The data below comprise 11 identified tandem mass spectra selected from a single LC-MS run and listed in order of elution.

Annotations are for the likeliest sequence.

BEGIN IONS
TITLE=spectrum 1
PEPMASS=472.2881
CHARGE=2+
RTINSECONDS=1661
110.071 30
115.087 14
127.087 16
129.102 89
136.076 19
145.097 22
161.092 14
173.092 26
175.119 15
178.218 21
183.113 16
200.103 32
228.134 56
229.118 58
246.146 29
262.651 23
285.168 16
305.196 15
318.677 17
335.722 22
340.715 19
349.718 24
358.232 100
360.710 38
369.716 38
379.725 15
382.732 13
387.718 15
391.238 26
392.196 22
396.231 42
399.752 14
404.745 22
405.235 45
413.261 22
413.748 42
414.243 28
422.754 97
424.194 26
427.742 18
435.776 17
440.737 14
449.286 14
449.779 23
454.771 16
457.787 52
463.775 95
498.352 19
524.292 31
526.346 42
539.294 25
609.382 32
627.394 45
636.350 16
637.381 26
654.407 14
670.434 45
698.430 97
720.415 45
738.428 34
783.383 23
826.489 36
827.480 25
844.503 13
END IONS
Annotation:
228.13 y2-H2O
229.12 y2-NH3
246.15 y2
285.17 b2
305.20 b5-H2O^2
340.72 b6-H2O^2
349.72 b6^2
396.23 b3-NH3
404.75 b7-H2O^2
405.24 b7-NH3^2
413.26 b3
413.75 b7^2
463.78 parent-NH3^2
498.35 a4
526.35 b4
609.38 b5-H2O
627.39 b5
670.43 a6
698.43 b6
826.49 b7
Interpretation: RQKLTAQV (0.99)
Bonds covered: 6 of 7
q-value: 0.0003
Protein: Nuclear mitotic apparatus protein 1 (NUMA1, Q14980)

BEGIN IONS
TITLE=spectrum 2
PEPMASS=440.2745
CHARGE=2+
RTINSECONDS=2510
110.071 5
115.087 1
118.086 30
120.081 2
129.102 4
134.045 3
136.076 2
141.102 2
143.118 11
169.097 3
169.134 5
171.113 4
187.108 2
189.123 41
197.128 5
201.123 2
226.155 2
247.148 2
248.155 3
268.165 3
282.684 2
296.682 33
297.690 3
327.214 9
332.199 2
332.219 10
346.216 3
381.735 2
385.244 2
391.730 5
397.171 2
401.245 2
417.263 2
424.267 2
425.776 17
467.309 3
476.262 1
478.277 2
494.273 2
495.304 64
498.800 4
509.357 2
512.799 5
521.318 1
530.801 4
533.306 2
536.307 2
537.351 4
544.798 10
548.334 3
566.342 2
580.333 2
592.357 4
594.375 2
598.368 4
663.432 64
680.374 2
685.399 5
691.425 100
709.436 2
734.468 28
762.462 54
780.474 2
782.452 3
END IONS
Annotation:
118.09 y1
141.10 internal PA-CO
143.12 a2
169.10 internal PA
169.13 internal PV-CO
171.11 b2
189.12 y2
197.13 internal PV
248.16 b5^2
268.17 internal APV
296.68 b6^2
327.21 b3
346.22 b7^2
381.74 b8^2
385.24 y4
424.27 b4
467.31 a5
478.28 b5-NH3
495.30 b5
592.36 b6
663.43 a7
691.43 b7
709.44 y7
734.47 a8
762.46 b8
780.47 y8
Interpretation: VARPAPVAV (0.99)
Bonds covered: 8 of 8
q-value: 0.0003
Protein: Zinc finger RNA-binding protein (ZFR, Q96KR1)

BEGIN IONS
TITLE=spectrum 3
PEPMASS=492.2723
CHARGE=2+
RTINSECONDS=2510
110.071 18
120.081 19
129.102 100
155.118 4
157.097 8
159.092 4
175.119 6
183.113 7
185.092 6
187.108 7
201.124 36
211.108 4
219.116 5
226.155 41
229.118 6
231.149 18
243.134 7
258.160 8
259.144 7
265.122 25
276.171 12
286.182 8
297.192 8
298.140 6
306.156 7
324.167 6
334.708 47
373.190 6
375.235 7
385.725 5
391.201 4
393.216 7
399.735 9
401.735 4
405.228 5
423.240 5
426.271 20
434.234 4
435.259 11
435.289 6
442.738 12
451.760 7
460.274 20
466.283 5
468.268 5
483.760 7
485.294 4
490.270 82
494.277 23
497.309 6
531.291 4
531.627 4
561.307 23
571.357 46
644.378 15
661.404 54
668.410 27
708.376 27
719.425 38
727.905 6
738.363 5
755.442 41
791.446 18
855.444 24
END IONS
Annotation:
120.08 immonium F
201.12 y2-CH4SO
258.16 b2-H2O
259.14 b2-NH3
265.12 y2
276.17 b2
297.19 internal APK
373.19 internal PKM[+15.9949]
393.22 y3
405.23 b3-H2O
423.24 b3
426.27 y4-CH4SO
460.27 parent-CH4SO^2
466.28 a4
483.76 parent-NH3^2
490.27 y4
494.28 b4
497.31 y5-CH4SO
561.31 y5
644.38 y6-CH4SO
708.38 y6
719.43 b6
791.45 y7-CH4SO
855.44 y7
Interpretation: KFFAPKM[+15.9949]V (0.99)
Bonds covered: 6 of 7
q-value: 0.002
Protein: Ras GTPase-activating-like protein IQGAP2 (IQGAP2, Q13576)
Apparently also in the isolation window: EVSPPVTVR [z=2] - y1 175.12, b2 229.12, y3 375.24, y5 571.36, y6 668.41, y7 755.44

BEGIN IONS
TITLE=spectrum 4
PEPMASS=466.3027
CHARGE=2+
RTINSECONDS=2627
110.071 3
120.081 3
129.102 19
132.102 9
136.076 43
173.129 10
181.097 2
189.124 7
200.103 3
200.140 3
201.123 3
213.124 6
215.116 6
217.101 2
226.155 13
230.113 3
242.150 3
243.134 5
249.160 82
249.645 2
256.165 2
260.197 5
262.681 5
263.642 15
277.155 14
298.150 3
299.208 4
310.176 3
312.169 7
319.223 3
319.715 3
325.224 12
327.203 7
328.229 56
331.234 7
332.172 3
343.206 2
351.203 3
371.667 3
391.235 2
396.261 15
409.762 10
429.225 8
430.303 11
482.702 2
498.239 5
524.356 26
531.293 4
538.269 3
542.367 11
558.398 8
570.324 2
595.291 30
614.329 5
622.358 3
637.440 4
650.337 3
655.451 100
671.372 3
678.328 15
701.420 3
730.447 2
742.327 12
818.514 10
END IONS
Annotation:
132.10 y1
136.08 immonium Y
200.14 internal AK
226.16 internal PK
249.16 a2
260.20 y2
277.16 b2
299.21 internal KVA
319.72 y6-NH3^2
325.22 internal PKV
328.23 y6^2
331.23 y3
396.26 internal PKVA
409.76 y7^2
430.30 y4
524.36 internal PKVAK
558.40 y5
655.45 y6
818.51 y7
Interpretation: LYPKVAKI (0.99)
Bonds covered: 7 of 7
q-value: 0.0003
Protein: ATP-dependent DNA/RNA helicase DHX36 (DHX36, Q9H2U1)

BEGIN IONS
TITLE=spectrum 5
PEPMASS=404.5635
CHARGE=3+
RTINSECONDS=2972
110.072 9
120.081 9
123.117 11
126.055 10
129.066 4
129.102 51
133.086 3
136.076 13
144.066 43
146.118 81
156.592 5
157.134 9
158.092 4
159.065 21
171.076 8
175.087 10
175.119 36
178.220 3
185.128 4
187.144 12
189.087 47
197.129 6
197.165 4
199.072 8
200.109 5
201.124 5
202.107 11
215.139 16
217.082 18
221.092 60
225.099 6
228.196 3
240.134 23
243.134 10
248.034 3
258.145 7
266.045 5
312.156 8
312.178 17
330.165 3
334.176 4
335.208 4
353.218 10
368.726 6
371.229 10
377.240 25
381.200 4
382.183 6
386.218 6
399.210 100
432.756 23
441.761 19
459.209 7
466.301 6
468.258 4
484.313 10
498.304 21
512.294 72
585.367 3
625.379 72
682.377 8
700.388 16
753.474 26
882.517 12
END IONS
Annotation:
110.07 immonium H
156.59 y2^2
158.09 y1-NH3
175.12 y1
187.14 internal TL-CO
189.09 a2
197.13 internal TL-H2O
199.07 b2-H2O
200.11 y3^2
201.12 internal IS
215.14 internal TL
217.08 b2
225.10 internal SH
240.13 internal EK-H2O
243.13 internal LE
258.15 internal EK
312.16 b3-H2O
312.18 y2
330.17 b3
353.22 internal LEK-H2O
368.73 y6-NH3^2
371.23 internal LEK
377.24 y6^2
381.20 y3-H2O
382.18 y3-NH3
399.21 y3
432.76 y7-H2O^2
441.76 y7^2
459.21 b4
484.31 internal LEKL
498.30 y8^2
512.29 y4
625.38 y5
682.38 b6-H2O
700.39 b6
753.47 y6
882.52 y7
Interpretation: DTLEKLISHR (0.99)
Bonds covered: 8 of 9
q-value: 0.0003
Protein: Mitogen-activated protein kinase kinase kinase kinase 2 (MAP4K2, Q12851)

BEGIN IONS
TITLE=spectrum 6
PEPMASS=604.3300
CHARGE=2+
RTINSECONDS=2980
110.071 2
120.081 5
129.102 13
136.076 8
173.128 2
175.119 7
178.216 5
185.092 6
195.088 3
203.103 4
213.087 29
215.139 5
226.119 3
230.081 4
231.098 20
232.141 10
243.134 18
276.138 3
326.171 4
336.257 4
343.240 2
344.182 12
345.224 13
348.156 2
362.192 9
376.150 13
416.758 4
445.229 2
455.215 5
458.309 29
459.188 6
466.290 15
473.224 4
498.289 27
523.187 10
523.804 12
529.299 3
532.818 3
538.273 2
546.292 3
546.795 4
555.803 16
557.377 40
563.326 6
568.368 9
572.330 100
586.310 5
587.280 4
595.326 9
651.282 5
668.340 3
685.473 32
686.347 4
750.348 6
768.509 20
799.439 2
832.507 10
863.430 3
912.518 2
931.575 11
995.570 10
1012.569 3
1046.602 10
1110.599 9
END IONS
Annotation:
136.08 immonium Y
175.12 y1
185.09 a2
213.09 b2
232.14 y2
276.14 internal M[+15.9949]K
343.24 y6^2
345.22 y3
348.16 a3
376.15 b3
416.76 y7^2
458.31 y4
459.19 b4-CH4SO
466.29 y8-CH4SO^2
498.29 y8^2
523.19 b4
523.80 y9-CH4SO^2
538.27 internal YM[+15.9949]KV
546.80 y9-H2O^2
555.80 y9^2
557.38 y5
572.33 parent-CH4SO^2
587.28 b5-CH4SO
595.33 parent-H2O^2
651.28 b5
685.47 y6
686.35 b6-CH4SO
750.35 b6
768.51 y7-CH4SO
799.44 b7-CH4SO
832.51 y7
863.43 b7
912.52 b8-CH4SO
931.58 y8-CH4SO
995.57 y8
1046.60 y9-CH4SO
1110.60 y9
Interpretation: PDYM[+15.9949]KVILGR (0.99)
Bonds covered: 9 of 9
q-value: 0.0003

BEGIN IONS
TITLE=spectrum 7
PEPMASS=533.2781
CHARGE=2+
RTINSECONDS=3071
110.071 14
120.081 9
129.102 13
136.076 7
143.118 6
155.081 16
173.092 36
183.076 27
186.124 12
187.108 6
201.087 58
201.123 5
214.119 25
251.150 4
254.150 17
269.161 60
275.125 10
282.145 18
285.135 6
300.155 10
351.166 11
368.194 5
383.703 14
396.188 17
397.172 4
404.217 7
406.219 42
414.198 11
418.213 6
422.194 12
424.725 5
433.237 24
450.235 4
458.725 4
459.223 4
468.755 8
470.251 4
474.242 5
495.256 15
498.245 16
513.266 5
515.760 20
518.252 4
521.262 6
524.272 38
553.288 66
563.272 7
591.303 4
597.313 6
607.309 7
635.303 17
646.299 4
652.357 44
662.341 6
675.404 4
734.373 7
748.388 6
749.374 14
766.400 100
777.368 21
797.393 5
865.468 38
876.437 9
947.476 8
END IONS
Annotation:
110.07 immonium H
120.08 immonium F
173.09 a2
183.08 b2-H2O
186.12 internal VN-CO
201.09 b2
214.12 internal VN
251.15 y2-H2O
269.16 y2
275.13 internal HH
282.15 b3-H2O
285.14 internal FH
300.16 b3
383.70 y6^2
396.19 b4-H2O
397.17 b4-NH3
406.22 y3
414.20 b4
422.19 internal FHH
424.73 y7-NH3^2
433.24 y7^2
458.73 b8-H2O^2
459.22 b8-H2O^2 M+1
468.76 y8^2
495.26 b5-H2O
498.25 internal NVFH
513.27 b5
521.26 internal VFHH
524.27 parent-H2O^2
553.29 y4
652.36 y5
749.37 y6-NH3
766.40 y6
797.39 b7
865.47 y7
Interpretation: EAVNVFHHL (0.99)
Bonds covered: 7 of 8
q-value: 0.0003
Protein: WD repeat and FYVE domain-containing protein 3 (WDFY3, Q8IZQ1)

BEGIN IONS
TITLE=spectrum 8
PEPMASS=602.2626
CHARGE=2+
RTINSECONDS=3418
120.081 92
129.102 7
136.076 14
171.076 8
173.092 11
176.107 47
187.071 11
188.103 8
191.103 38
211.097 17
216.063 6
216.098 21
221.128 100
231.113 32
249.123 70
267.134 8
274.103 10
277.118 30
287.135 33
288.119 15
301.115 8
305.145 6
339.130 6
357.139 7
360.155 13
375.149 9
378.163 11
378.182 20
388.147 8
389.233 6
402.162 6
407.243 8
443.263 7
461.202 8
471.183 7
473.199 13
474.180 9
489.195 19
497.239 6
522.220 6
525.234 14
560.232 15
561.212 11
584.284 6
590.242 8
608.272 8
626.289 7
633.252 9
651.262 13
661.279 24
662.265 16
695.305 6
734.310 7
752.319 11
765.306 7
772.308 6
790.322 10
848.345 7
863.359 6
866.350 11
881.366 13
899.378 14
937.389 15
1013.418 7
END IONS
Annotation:
120.08 immonium F
173.09 y2-H2O
187.07 internal GE
188.10 internal NT-CO
191.10 y2
216.10 internal NT
221.13 a2
231.11 b2-H2O
249.12 b2
274.10 internal SGE
277.12 internal FE
287.14 y3-H2O
288.12 y3-NH3
301.12 internal GEN
305.15 y3
360.16 internal TFE-H2O
375.15 internal ETSG
378.16 internal TFE
378.18 b3-H2O
388.15 internal SGEN
402.16 internal GENT
473.20 y5-H2O
474.18 y5-NH3
497.24 a4
525.23 b4
560.23 y6-H2O
561.21 y6-NH3
608.27 b5-H2O
661.28 y7-H2O
662.27 y7-NH3
695.31 b6-H2O
752.32 b7-H2O
790.32 y8-H2O
881.37 b8-H2O
899.38 b8
937.39 y9-H2O
1013.42 b9
Interpretation: FTFETSGENTA (0.99)
Bonds covered: 4 of 10
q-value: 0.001
Protein: Syndecan-1 (SDC1, P18827)

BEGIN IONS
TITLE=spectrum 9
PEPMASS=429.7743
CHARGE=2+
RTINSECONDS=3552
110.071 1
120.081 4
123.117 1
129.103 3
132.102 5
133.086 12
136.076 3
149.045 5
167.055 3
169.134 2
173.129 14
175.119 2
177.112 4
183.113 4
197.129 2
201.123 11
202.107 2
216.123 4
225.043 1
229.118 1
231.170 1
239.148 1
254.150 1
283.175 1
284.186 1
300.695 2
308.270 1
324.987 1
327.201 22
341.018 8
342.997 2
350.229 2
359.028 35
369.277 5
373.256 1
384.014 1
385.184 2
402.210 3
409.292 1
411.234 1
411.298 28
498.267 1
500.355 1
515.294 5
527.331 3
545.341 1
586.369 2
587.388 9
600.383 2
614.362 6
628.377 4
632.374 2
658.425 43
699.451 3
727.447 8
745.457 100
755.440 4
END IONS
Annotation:
132.10 y1
173.13 a2
183.11 b2-H2O
201.12 b2
231.17 y2
254.15 b3-H2O
402.21 internal SASR
498.27 b5-NH3
500.36 y4
515.29 b5
587.39 y5
600.38 a6
628.38 b6
658.43 y6
699.45 a7
727.45 b7
745.46 y7
Interpretation: ISASRLVL (0.99)
Bonds covered: 7 of 7
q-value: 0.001
Protein: E3 ubiquitin-protein ligase MSL2 (MSL2, Q9HCI7)

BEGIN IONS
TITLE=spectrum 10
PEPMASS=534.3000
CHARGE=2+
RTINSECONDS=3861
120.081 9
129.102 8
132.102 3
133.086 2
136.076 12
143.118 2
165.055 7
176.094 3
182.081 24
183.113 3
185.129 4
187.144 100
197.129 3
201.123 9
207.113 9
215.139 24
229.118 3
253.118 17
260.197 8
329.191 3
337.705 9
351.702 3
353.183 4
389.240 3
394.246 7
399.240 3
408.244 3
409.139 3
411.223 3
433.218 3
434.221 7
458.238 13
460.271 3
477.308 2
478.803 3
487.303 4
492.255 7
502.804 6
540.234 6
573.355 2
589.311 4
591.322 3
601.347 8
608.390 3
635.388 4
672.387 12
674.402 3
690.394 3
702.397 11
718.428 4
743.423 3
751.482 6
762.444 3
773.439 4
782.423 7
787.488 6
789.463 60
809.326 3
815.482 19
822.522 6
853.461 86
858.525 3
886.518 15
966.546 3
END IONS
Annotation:
136.08 immonium Y
182.08 y1
185.13 internal IA
187.14 a2
197.13 b2-H2O
215.14 b2
253.12 y2
351.70 b6^2
399.24 b7-H2O^2
408.24 b7^2
589.31 b5
635.39 y5
674.40 a6
702.40 b6
718.43 y6-CH4SO
751.48 b7-CH4SO
782.42 y6
787.49 a7
789.46 y7-CH4SO
815.48 b7
822.52 b8-CH4SO
853.46 y7
858.53 a8
886.52 b8
966.55 y8
Interpretation: TIAM[+15.9949]RLLAY (0.99)
Bonds covered: 8 of 8
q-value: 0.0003
Protein: Pantothenate kinase 2, mitochondrial (PANK2, Q9BZ23)

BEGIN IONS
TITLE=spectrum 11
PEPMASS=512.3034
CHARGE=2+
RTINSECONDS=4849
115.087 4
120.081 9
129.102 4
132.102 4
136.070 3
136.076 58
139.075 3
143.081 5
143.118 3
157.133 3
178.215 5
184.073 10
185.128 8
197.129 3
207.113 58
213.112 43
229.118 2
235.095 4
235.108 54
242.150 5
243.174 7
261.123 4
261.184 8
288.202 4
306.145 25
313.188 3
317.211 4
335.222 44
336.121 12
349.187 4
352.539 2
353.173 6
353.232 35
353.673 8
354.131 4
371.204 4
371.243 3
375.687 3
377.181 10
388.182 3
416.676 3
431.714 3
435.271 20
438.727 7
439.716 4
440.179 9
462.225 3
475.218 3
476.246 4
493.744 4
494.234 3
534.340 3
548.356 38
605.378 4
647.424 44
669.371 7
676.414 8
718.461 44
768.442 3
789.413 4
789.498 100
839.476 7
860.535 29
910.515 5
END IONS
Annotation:
115.09 internal AA-CO
120.08 immonium F
132.10 y1
136.08 immonium Y
143.08 internal AA
207.11 a2
235.11 b2
242.15 internal AAV
288.20 y2
306.15 b3
313.19 internal AAAV
349.19 a4
377.18 b4
435.27 y3
476.25 b5
548.36 y4
647.42 y5
718.46 y6
789.50 y7
860.54 y8
Interpretation: YAAAVLFRI (0.99)
Bonds covered: 8 of 8
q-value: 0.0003
Protein: Junction plakoglobin (JUP, P14923)

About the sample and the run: The sample is from Homo sapiens. Sample conditions: extract: HLA-I bound peptides (immunoprecipitation). Which protease was used? None; the peptides were measured undigested. Fragmentation: HCD; instrument: Orbitrap Fusion Lumos.